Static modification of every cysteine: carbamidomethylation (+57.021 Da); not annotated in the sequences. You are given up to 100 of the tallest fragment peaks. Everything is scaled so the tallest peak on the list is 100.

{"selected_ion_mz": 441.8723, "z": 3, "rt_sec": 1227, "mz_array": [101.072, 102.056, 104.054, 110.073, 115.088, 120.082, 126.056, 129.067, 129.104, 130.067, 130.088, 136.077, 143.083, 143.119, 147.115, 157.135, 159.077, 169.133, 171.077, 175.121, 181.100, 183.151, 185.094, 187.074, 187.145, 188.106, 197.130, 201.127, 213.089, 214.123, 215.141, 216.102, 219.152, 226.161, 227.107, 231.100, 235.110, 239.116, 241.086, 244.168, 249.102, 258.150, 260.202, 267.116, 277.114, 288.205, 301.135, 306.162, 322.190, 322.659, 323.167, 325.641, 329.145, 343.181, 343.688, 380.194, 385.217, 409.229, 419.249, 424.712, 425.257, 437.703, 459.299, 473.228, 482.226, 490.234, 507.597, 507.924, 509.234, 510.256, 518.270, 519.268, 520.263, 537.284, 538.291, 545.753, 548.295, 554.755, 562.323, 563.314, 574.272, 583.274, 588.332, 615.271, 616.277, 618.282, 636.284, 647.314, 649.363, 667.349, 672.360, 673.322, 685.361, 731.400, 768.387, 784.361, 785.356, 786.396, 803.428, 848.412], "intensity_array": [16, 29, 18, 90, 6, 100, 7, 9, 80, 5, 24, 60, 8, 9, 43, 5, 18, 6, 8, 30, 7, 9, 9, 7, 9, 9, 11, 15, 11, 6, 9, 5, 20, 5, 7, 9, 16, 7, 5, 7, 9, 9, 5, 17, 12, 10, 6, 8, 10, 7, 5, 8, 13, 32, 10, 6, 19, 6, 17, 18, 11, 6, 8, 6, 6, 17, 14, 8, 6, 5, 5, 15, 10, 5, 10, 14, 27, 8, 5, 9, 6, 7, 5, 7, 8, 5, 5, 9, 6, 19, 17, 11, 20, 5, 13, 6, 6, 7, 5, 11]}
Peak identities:
| m/z | ion |
|---|---|
| 175.121 | y1 |
| 306.162 | y2 |
| 419.249 | y3 |
| 548.295 | y4 |
| 685.361 | y5 |
| 343.181 | y5 2+ |
| 848.412 | y6 |
| 424.712 | y6 2+ |
| 490.234 | y7 2+ |
| 554.755 | y8 2+ |
| 216.102 | b2 |
| 667.349 | y5-H2O |
| 545.753 | y8-H2O 2+ |
| 188.106 | a2 |
| 102.056 | E immonium |
| 104.054 | M immonium |
| 110.073 | H immonium |
| 136.077 | Y immonium |
Likeliest peptide: NTEMYHEIMR
Match confidence: 99%
PTMs: none; Monoisotopic mass: 1322.5747 Da; Error: +15.3 ppm; Backbone bonds with an ion: 8 of 9; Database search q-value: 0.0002; Protein's organism: Homo sapiens; Observed mass: 1322.595 Da; Peptide ends: one end was not made by the enzyme

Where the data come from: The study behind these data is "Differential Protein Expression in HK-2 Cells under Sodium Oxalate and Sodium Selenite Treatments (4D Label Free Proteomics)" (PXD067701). The origin of the sample is Homo sapiens. Sample details: strain: HK-2; material: cells. Digestion of the proteins employed trypsin. MS2 spectra: HCD, acquired on Q Exactive.